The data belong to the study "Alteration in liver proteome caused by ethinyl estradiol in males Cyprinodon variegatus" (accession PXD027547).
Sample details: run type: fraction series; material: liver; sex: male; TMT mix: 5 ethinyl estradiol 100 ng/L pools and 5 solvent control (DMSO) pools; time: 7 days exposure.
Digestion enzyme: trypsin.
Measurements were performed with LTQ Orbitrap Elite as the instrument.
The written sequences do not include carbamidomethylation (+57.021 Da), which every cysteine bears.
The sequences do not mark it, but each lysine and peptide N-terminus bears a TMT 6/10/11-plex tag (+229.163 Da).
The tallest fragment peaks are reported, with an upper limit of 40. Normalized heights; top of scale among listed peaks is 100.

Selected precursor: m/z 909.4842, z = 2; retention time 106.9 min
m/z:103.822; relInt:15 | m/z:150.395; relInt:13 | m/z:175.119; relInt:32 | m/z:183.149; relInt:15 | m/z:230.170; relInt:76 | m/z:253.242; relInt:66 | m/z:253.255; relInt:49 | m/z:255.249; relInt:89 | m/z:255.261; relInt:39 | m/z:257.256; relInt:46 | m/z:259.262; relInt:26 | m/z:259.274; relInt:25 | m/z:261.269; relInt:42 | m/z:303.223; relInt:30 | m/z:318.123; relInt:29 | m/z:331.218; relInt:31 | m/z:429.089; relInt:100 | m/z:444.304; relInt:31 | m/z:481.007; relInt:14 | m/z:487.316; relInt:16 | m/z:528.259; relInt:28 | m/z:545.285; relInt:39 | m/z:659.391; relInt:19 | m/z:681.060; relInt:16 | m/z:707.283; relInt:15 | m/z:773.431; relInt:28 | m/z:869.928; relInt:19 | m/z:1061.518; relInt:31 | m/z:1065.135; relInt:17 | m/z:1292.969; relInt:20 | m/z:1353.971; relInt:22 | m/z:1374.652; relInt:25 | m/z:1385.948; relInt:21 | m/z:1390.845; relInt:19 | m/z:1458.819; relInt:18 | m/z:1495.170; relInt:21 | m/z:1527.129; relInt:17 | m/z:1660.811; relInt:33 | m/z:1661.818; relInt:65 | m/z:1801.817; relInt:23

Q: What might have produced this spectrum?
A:
1) TLTGGNQCIVPICR | near certain, 99%

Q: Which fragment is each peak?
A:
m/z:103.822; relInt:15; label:unassigned | m/z:150.395; relInt:13; label:unassigned | m/z:175.119; relInt:32; label:y1+ | m/z:183.149; relInt:15; label:unassigned | m/z:230.170; relInt:76; label:cleaved tag | m/z:253.242; relInt:66; label:unassigned | m/z:253.255; relInt:49; label:unassigned | m/z:255.249; relInt:89; label:unassigned | m/z:255.261; relInt:39; label:unassigned | m/z:257.256; relInt:46; label:unassigned | m/z:259.262; relInt:26; label:unassigned | m/z:259.274; relInt:25; label:unassigned | m/z:261.269; relInt:42; label:unassigned | m/z:303.223; relInt:30; label:a1+ | m/z:318.123; relInt:29; label:y2-NH3+ | m/z:331.218; relInt:31; label:b1+ | m/z:429.089; relInt:100; label:unassigned | m/z:444.304; relInt:31; label:b2+ | m/z:481.007; relInt:14; label:unassigned | m/z:487.316; relInt:16; label:unassigned | m/z:528.259; relInt:28; label:y4-NH3+ | m/z:545.285; relInt:39; label:y4+ | m/z:659.391; relInt:19; label:b5+ | m/z:681.060; relInt:16; label:unassigned | m/z:707.283; relInt:15; label:unassigned | m/z:773.431; relInt:28; label:b6+ | m/z:869.928; relInt:19; label:unassigned | m/z:1061.518; relInt:31; label:b8+ | m/z:1065.135; relInt:17; label:unassigned | m/z:1292.969; relInt:20; label:unassigned | m/z:1353.971; relInt:22; label:unassigned | m/z:1374.652; relInt:25; label:y12+ | m/z:1385.948; relInt:21; label:unassigned | m/z:1390.845; relInt:19; label:unassigned | m/z:1458.819; relInt:18; label:unassigned | m/z:1495.170; relInt:21; label:unassigned | m/z:1527.129; relInt:17; label:unassigned | m/z:1660.811; relInt:33; label:unassigned | m/z:1661.818; relInt:65; label:unassigned | m/z:1801.817; relInt:23; label:unassigned

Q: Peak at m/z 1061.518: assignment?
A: The peak at m/z 1061.518 is b8+: the first 8 residues (TLTGGNQC), charge 1+.

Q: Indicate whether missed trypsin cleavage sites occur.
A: Zero.

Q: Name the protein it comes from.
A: Fibrillin-1 (A0A3Q2E0A0), residues 35 to 48.